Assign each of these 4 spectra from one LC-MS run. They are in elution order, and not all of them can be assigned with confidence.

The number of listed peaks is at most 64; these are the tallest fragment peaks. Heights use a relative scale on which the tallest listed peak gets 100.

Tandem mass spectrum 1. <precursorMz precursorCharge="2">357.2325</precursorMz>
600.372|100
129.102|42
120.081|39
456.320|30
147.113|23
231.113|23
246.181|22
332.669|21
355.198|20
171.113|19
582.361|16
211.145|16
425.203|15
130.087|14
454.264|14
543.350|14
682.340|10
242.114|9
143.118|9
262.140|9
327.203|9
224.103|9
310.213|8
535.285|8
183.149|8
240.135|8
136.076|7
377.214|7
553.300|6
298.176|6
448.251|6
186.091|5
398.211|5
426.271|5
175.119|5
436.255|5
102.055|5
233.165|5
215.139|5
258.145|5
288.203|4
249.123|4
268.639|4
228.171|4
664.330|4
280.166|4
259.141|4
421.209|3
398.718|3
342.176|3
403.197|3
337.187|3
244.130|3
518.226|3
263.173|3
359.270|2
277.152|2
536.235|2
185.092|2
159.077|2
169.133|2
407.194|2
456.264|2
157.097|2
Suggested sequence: no peptide assigned

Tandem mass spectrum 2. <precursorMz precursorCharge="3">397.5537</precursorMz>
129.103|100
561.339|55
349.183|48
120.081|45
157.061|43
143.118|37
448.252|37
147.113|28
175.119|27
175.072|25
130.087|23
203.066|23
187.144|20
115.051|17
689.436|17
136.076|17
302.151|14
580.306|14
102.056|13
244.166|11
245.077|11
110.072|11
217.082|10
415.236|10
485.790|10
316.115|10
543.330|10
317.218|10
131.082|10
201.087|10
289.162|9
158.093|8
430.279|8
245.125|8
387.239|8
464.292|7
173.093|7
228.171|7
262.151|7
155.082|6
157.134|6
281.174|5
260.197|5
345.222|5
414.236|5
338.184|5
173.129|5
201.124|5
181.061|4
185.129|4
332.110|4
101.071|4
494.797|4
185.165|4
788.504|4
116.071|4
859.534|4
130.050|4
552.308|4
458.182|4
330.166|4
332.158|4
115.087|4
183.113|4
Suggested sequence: SDEAVKPFGLK, probability 99%
Monoisotopic mass: 1189.6343 Da
Error: +4.2 ppm
Protein: Fatty acid synthase (FASN, P49327)
Organism: Homo sapiens
Residues whose order the peaks leave open: none
What each peak is:
- y1, 147.113
- y2, 260.197
- y3, 317.218
- y4, 464.292
- y5, 561.339
- y5++, 281.174
- y6, 689.436
- y6++, 345.222
- y7, 788.504
- y8, 859.534
- y8++, 430.279
- y9++, 494.797
- y10++, 552.308
- b2, 203.066
- b3, 332.110
- y1-H2O, 129.103
- y1-NH3, 130.087
- y9-H2O++, 485.790
- a2, 175.072
- internal PFG, 302.151
- internal DEA, 316.115
- internal PFGL, 415.236
- immonium E, 102.056
- immonium F, 120.081

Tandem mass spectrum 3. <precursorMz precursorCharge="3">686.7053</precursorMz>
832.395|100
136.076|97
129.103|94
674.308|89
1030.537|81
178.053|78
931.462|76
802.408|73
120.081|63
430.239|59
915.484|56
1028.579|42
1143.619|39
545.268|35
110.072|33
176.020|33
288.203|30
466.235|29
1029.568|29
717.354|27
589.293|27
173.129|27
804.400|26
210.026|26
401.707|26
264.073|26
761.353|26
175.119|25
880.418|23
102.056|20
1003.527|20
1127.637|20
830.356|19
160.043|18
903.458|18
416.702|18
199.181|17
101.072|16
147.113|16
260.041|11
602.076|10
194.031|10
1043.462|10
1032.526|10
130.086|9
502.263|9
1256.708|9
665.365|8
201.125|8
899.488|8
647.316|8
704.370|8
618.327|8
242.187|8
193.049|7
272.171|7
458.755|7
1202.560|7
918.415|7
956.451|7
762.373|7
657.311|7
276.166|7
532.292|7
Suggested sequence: QQITHLHERIRDNELR, probability 40%; or IAALQAFADQLIAVDHYAK, probability 10%
Another sequence also explains some of the peaks.
What each peak is for the leading candidate:
- y1, 175.119
- y2, 288.203
- y6, 802.408
- y6++, 401.707
- y7, 915.484
- b9, 1143.619
- b10, 1256.708
- b6-NH3, 704.370
- a1, 101.072
- immonium E, 102.056
- immonium H, 110.072

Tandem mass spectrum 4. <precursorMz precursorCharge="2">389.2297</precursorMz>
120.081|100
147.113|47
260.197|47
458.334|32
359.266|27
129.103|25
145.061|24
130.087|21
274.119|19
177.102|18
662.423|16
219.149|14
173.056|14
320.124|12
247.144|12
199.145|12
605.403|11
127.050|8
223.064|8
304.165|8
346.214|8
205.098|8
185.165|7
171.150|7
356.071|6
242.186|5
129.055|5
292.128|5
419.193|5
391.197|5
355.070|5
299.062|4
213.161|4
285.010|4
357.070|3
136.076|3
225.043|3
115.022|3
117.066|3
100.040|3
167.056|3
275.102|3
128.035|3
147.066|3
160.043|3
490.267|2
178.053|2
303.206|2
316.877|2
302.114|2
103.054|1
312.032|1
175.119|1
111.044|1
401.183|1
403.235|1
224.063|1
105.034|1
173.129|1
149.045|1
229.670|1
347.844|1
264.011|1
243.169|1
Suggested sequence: unassigned

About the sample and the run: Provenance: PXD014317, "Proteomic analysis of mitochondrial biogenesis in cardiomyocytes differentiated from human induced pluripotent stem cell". Species in the dataset: Homo sapiens and Mus musculus. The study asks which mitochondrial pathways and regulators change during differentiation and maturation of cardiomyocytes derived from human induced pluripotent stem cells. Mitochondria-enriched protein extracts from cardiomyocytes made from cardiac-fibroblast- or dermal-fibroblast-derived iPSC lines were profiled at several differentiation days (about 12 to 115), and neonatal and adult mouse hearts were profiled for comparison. Isolated mitochondria lysed in 4% SDS Tris buffer; 15 µg protein run on SDS-PAGE, whole lane excised, in-gel trypsin digestion, C18 desalting; LC-MS/MS on Q Exactive. Experimental condition: material: iPSC-derived cardiomyocytes; time: day 17 of differentiation; extract: mitochondria-enriched protein extract. Enzyme: trypsin. Data acquired on Q Exactive.